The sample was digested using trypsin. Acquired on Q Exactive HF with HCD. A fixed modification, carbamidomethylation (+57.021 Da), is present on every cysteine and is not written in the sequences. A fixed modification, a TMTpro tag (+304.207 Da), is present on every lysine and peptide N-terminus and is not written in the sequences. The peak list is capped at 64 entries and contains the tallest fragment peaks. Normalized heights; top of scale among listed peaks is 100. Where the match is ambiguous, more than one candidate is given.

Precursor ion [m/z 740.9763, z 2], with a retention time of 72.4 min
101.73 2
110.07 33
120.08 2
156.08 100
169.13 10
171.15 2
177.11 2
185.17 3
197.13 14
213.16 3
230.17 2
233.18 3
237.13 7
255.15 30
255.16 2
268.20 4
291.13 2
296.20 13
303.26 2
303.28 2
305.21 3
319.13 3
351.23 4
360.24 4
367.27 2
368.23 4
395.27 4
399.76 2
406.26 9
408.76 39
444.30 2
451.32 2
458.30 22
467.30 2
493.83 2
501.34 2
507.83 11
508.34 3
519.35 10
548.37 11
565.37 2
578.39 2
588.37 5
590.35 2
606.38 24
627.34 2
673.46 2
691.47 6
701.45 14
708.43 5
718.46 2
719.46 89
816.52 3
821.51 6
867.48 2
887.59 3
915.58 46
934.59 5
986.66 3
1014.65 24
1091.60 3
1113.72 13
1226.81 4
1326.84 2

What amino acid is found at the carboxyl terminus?
Histidine (H)

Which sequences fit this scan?
TLSLPVVVIVH (secure, 99%)

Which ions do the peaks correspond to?
mz,ion
156.08,y1
719.46,b4
915.58,b6
110.07,immonium H
255.15,y2
606.38,b3
1014.65,b7
701.45,b4-H2O
197.13,int. PV
296.20,int. PVV
1113.72,b8
519.35,b2
169.13,int. PV-CO
406.26,b1
237.13,y2-H2O
691.47,a4
588.37,b3-H2O
368.23,y3
395.27,int. PVVV
1226.81,b9
887.59,a6
986.66,a7
213.16,int. VI
816.52,b5
185.17,int. VI-CO
305.21,intact tag
578.39,a3
467.30,y4
501.34,b2-H2O

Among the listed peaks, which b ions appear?
b1, b2, b3, b4, b5, b6, b7, b8 and b9.